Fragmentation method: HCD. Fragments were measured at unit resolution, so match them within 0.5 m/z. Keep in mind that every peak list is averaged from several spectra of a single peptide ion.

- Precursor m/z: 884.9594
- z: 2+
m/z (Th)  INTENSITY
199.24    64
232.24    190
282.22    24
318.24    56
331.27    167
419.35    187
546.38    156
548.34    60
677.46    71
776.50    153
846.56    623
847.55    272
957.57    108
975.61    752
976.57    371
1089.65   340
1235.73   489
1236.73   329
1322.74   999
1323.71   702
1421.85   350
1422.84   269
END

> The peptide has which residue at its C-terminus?
Arginine (R)

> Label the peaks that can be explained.
y12 1322.74 | y9 975.61 | y12+i 1323.71 | y8 846.56 | y11 1235.73 | y9+i 976.57 | y13 1421.85 | b10-H2O 1089.65 | y8+i 847.55 | y13+i 1422.84 | y2 232.24 | a4 419.35 | y3 331.27 | b7-H2O 776.50 | y9-H2O 957.57

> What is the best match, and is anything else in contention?
1) FTVVSFLEALEDSVGR 99%

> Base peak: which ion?
The identity of the m/z 1322.74 peak is y12: the last 12 residues (SFLEALEDSVGR), charge 1+.